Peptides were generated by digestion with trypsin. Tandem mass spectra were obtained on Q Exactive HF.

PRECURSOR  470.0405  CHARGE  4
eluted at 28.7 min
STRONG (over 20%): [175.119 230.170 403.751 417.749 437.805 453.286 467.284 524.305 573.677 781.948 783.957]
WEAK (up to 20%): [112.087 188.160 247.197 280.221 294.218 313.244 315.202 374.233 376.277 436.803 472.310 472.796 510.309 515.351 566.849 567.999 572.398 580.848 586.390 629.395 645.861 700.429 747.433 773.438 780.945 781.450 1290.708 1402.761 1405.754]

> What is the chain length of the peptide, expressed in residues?
10 amino acid residues.

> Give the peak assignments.
immonium R-NH3 at 112.087, y1 at 175.119, whole tag at 230.170, b1++ at 294.218, y3-NH3++ at 315.202, b2++ at 374.233, b3++ at 417.749, b4++ at 467.284, y6++ at 472.796, y2-NH3 at 515.351, b5++ at 524.305, b6++ at 580.848, y3-NH3 at 629.395, y9++ at 645.861, y4-NH3 at 700.429, y9 at 1290.708

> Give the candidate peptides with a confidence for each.
(tmt)-K(tmt)C(cam)SVNLANK(tmt)R (confident)

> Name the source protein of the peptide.
Four and a half LIM domains protein 1 (Fhl1, P97447), residues 254 to 263.

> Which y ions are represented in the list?
y1, y6 and y9.

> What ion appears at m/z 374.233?
The ion b2++ accounts for m/z 374.233: the first 2 residues (KC), charge 2+.

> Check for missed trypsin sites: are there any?
2, namely after K1 and K9.